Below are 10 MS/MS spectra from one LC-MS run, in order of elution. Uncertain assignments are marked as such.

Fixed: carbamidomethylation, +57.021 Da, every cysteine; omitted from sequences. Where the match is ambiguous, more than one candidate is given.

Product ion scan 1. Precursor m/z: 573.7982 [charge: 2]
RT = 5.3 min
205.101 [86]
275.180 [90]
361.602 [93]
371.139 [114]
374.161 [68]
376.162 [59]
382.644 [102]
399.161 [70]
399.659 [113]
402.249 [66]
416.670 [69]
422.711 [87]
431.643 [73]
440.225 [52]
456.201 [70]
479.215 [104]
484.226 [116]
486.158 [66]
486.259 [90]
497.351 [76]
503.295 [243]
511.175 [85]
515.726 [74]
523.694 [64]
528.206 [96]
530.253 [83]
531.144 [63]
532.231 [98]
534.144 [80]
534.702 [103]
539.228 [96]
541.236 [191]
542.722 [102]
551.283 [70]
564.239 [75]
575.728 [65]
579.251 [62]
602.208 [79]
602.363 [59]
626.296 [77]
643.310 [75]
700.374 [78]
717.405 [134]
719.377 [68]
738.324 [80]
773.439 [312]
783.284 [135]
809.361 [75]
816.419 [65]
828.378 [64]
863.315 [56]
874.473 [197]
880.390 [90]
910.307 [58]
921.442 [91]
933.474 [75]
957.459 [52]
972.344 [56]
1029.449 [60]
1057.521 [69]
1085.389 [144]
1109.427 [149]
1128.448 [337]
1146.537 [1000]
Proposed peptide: TGNTGNVTQVR (confidence 90%)
Error: +2.6 ppm
Cleavages seen: 5 of 10
Assigned peaks: {"773.439": "y7", "503.295": "y4", "874.473": "y8", "528.206": "b6-NH3", "486.259": "y4-NH3", "626.296": "b7-H2O", "374.161": "b4", "402.249": "y3", "602.363": "y5"}

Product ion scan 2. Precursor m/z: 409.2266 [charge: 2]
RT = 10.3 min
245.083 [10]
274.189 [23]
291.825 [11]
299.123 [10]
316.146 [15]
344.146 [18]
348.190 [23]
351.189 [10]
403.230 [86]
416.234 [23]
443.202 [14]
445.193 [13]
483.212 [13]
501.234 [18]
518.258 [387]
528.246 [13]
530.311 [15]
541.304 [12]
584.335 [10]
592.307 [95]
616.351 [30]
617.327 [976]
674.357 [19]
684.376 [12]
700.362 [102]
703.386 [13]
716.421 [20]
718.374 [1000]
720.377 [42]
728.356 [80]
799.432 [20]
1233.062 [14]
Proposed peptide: VTVDEVR (confidence 95%)
Error: +5.5 ppm
Cleavages seen: 5 of 6
Assigned peaks: {"718.374": "y6", "617.327": "y5", "518.258": "y4", "700.362": "y6-H2O", "403.230": "y3", "274.189": "y2", "344.146": "int(VDE)", "501.234": "y4-NH3", "445.193": "int(TVDE)"}

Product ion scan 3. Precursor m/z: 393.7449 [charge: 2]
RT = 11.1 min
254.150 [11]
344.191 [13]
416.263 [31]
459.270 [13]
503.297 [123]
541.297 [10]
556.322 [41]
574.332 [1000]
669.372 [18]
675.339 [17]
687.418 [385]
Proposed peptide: VLASIQR (confidence 90%)
Error: -0.9 ppm
Cleavages seen: 4 of 6
Assigned peaks: {"574.332": "y5", "687.418": "y6", "503.297": "y4", "556.322": "y5-H2O", "416.263": "y3"}

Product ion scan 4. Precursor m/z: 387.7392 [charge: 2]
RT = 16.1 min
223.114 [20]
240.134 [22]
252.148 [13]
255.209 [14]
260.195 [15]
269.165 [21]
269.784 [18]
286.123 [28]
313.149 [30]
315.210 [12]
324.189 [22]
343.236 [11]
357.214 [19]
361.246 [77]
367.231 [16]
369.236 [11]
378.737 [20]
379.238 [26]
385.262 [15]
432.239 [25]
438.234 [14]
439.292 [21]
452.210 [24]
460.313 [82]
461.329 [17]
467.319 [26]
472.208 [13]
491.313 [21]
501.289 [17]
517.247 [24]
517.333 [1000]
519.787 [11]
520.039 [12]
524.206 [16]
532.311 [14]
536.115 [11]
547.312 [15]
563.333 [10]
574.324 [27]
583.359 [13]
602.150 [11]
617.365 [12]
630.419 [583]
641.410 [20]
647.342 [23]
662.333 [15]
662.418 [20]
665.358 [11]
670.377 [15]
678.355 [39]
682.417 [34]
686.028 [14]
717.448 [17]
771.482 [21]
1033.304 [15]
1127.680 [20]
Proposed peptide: GSLGVTLK (confidence 98%)
Error: -1.1 ppm
Cleavages seen: 6 of 7
Assigned peaks: {"517.333": "y5", "630.419": "y6", "460.313": "y4", "361.246": "y3", "240.134": "b3-H2O", "378.737": "parent-H2O²⁺", "357.214": "int(SLGV)", "717.448": "y7", "260.195": "y2", "343.236": "y3-H2O"}

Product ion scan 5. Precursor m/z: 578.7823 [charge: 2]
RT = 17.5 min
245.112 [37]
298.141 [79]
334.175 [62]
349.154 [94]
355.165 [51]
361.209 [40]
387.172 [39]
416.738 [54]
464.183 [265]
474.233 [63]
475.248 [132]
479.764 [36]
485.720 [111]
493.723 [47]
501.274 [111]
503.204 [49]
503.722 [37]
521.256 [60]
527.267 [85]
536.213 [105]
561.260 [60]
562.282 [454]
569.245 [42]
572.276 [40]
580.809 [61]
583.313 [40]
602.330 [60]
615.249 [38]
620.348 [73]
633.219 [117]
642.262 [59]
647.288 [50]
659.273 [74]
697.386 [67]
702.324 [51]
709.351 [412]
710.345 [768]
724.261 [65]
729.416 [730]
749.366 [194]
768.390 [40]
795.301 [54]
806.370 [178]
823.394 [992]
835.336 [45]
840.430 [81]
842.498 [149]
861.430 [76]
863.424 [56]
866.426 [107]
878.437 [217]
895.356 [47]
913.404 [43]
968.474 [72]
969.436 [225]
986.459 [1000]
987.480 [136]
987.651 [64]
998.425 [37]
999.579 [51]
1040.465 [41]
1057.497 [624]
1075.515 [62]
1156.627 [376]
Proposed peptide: VAYNFSNDVK (confidence 99%)
Error: -5.2 ppm
Cleavages seen: 7 of 9
Assigned peaks: {"986.459": "y8", "823.394": "y7", "1057.497": "y9", "562.282": "y5", "709.351": "y6", "969.436": "y8-NH3", "806.370": "y7-NH3", "475.248": "y4", "334.175": "b3", "493.723": "y8²⁺", "1040.465": "y9-NH3", "361.209": "y3"}

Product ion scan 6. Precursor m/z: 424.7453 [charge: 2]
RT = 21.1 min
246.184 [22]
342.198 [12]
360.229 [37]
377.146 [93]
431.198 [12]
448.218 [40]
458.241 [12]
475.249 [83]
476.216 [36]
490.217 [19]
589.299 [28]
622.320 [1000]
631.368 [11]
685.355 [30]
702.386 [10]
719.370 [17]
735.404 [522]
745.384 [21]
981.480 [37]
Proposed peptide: IIFDNVK (confidence 98%)
Error: -5.1 ppm
Cleavages seen: 6 of 6
Assigned peaks: {"622.320": "y5", "735.404": "y6", "377.146": "int(FDN)", "475.249": "y4", "360.229": "y3", "476.216": "int(FDNV)", "685.355": "b6-NH3", "246.184": "y2", "702.386": "b6"}

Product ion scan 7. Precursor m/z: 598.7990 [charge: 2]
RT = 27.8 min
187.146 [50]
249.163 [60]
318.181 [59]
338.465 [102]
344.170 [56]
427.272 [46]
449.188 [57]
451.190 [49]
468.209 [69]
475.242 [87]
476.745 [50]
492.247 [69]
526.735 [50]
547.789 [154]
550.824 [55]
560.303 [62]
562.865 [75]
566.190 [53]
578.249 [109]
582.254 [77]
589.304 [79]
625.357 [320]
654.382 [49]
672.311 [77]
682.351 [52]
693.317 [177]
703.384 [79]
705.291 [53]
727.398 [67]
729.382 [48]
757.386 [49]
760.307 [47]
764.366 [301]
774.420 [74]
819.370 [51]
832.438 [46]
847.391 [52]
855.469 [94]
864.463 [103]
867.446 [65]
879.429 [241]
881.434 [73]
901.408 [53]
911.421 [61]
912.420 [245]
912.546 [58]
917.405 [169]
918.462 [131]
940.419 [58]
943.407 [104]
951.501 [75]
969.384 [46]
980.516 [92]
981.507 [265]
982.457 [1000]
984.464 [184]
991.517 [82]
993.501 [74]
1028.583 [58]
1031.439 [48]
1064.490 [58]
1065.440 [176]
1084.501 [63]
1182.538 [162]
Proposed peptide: TIAFAM(+15.99)AWNR (confidence 85%)
Error: +2.2 ppm
Cleavages seen: 4 of 9
Assigned peaks: {"982.457": "y8", "693.317": "y5", "918.462": "y8-CH4SO", "475.242": "y3", "911.421": "y7", "187.146": "a2"}

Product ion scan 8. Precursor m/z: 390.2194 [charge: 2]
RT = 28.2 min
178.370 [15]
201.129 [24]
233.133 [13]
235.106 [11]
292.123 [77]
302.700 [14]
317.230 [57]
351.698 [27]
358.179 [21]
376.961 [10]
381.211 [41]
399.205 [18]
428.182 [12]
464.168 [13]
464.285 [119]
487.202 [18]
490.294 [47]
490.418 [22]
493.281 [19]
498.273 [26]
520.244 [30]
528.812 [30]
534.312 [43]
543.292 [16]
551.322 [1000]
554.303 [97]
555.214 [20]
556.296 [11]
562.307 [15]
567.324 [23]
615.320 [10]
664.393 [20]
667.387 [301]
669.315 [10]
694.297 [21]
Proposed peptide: DLSFGLK (confidence 50%)
Assigned peaks: {"551.322": "y5", "464.285": "y4", "381.211": "parent-H2O²⁺", "520.244": "b5", "664.393": "y6", "235.106": "int(SF)", "615.320": "b6-H2O"}

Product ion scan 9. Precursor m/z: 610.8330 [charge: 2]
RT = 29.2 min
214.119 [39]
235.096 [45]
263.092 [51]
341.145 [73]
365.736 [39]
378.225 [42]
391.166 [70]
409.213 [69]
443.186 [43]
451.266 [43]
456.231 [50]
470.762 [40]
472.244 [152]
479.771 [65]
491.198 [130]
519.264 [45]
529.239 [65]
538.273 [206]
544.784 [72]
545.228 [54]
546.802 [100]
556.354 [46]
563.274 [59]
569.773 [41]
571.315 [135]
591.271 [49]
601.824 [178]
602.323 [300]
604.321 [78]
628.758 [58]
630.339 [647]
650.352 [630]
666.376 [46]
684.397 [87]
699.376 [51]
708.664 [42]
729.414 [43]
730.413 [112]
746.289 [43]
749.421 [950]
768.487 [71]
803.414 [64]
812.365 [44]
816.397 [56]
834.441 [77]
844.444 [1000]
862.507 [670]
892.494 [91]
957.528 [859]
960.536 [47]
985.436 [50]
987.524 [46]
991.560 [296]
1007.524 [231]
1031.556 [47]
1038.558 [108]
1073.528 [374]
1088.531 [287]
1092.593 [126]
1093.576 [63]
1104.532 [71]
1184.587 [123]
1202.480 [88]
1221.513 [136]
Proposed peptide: GATEIVIQFDK (confidence 98%)
Error: +5.4 ppm
Cleavages seen: 7 of 10
Assigned peaks: {"749.421": "y6", "862.507": "y7", "650.352": "y5", "602.323": "parent-NH3²⁺", "991.560": "y8", "601.824": "parent-H2O²⁺", "472.244": "b5", "571.315": "b6", "1092.593": "y9", "546.802": "y9²⁺", "684.397": "b7", "341.145": "b4-H2O", "391.166": "int(QFD)", "409.213": "y3", "666.376": "b7-H2O", "519.264": "y4-H2O"}

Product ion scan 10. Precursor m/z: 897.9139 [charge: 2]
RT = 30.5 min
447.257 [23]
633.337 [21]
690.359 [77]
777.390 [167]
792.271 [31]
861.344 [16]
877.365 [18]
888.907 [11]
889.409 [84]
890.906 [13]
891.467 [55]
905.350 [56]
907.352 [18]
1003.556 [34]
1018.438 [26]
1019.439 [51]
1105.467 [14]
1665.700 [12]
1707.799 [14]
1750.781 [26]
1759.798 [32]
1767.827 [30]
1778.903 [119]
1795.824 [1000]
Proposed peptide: unassigned

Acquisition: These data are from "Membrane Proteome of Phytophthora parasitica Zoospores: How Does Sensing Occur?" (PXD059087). Sample from Phytophthora nicotianae. Conditions of this sample: material: zoospore cell body membrane fraction; time: zoospore stage; medium: V8 liquid medium, then 2% water agar for 7 days, zoospores released in water; extract: membrane-enriched (Mem-PER), SDS-PAGE gel band in-gel tryptic digest. Peptides were produced with trypsin as the protease. Spectra from timsTOF Pro.